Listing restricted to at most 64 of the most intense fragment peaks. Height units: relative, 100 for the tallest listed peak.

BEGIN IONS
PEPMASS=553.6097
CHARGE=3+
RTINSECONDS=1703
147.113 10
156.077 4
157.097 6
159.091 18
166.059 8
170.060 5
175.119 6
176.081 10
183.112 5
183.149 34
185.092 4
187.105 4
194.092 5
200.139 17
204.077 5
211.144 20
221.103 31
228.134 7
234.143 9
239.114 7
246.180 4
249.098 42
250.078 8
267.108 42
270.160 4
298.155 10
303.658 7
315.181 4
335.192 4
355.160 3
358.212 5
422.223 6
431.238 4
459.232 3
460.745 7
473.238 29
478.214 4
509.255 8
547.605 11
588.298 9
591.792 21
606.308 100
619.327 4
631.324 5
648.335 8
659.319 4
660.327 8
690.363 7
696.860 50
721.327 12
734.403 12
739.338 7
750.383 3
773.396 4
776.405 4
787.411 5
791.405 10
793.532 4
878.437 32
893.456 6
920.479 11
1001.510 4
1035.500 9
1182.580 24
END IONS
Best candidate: EHPIFDWKPSSTSK
Reliability: 99%
Also possible: -
Precursor mass error: -1.7 ppm
Explained intensity: 70%
Backbone bonds with an ion: 12 of 13
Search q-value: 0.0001
Observed mass: 1657.807 Da
Annotation: y1 (147.113); y2 (234.143); y3 (335.192); y4 (422.223); y5 (509.255); y6 (606.308); y6++ (303.658); y7 (734.403); y8 (920.479); y8++ (460.745); y9 (1035.500); y10 (1182.580); y10++ (591.792); y11++ (648.335); y12++ (696.860); b2 (267.108); b6 (739.338); y6-H2O (588.298); b2-H2O (249.098); b4-H2O (459.232); b6-H2O (721.327); a2 (239.114); prec-H2O+++ (547.605); PS-CO internal (157.097); PI-CO internal (183.149); PS internal (185.092); PI internal (211.144); WK internal (315.181); PIF internal (358.212); PIFD internal (473.238); PIFDW internal (659.319); PIFDWK internal (787.411); imm W (159.091)

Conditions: Sample source (organism): Arabidopsis thaliana. Sample conditions: strain: PSB-D; material: cell suspension culture. The protease here was trypsin. Data acquired on Q Exactive.